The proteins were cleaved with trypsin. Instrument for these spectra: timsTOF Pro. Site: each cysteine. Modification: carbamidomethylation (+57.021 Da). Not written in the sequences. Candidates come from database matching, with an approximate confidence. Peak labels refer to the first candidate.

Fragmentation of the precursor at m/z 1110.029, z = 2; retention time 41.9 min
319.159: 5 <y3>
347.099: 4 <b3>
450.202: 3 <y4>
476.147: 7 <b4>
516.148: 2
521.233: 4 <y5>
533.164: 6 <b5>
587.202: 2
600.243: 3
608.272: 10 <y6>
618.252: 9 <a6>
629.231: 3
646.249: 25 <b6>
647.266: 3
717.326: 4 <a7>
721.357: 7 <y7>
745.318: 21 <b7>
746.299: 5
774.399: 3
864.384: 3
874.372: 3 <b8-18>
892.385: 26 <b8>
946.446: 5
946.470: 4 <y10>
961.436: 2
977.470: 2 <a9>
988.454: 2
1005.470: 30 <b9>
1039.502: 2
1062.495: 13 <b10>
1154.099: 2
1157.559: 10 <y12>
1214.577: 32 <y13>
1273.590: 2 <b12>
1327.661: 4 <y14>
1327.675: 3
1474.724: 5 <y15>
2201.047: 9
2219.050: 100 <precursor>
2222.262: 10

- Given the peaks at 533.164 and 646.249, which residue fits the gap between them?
  Gap 113.085: leucine or isoleucine (L/I), residue mass 113.084.

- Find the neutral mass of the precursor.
  The calculation (m/z − 1.00728) × 2 returns 2218.043 Da.

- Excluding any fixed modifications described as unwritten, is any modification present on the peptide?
  No.

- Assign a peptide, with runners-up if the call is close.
  * CADEGIVFIGPNPGAISAMGDK	99%

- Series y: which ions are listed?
  y3, y4, y5, y6, y7, y10, y12, y13, y14 and y15.

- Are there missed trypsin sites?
  None.